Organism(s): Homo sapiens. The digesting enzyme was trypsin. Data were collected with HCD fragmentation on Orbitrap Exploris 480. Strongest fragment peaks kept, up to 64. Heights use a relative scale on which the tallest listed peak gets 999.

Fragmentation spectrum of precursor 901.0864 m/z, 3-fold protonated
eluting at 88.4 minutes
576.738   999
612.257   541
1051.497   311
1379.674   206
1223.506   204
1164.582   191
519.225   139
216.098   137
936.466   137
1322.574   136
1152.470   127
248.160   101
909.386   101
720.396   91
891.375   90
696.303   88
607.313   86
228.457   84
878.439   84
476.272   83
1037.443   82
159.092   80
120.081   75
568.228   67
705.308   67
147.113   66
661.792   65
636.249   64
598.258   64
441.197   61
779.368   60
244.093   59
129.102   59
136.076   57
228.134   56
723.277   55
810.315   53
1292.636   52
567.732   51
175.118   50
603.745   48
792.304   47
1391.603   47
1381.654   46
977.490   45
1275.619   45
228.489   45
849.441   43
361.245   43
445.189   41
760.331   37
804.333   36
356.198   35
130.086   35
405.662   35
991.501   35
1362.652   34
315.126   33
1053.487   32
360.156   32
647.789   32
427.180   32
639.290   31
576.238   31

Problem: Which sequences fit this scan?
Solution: [Gln->pyro-Glu]-QYSHHSSVQDAVSQLDSELMDITK
ID confidence: confident

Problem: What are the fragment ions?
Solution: 129.102 -> y1-H2O | 130.086 -> y1-NH3 | 136.076 -> imm(Y) | 147.113 -> y1 | 216.098 -> SQ internal | 228.134 -> VQ internal | 244.093 -> QD internal | 248.160 -> y2 | 360.156 -> LMD internal | 361.245 -> y3 | 405.662 -> b7^2+ | 476.272 -> y4 | 519.225 -> b9^2+ | 567.732 -> b10-H2O^2+ | 568.228 -> b10-NH3^2+ | 576.738 -> b10^2+ | 603.745 -> b11-NH3^2+ | 607.313 -> y5 | 612.257 -> b11^2+ | 636.249 -> b5 | 661.792 -> b12^2+ | 696.303 -> b13-H2O^2+ | 705.308 -> b13^2+ | 720.396 -> y6 | 760.331 -> b14-H2O^2+ | 792.304 -> b7-H2O | 810.315 -> b7 | 849.441 -> y7 | 891.375 -> b8-H2O | 909.386 -> b8 | 936.466 -> y8 | 1037.443 -> b9 | 1051.497 -> y9 | 1152.470 -> b10 | 1164.582 -> y10 | 1223.506 -> b11 | 1275.619 -> y11-NH3 | 1292.636 -> y11 | 1322.574 -> b12 | 1362.652 -> y12-NH3 | 1379.674 -> y12 | 1391.603 -> b13-H2O

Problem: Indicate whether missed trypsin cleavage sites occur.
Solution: No missed sites.

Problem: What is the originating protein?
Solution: Nuclear pore complex protein Nup155 (NUP155, O75694), residues 1164 to 1187.

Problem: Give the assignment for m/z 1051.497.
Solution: At m/z 1051.497: y9, corresponding to the last 9 residues (DSELMDITK), charge 1+.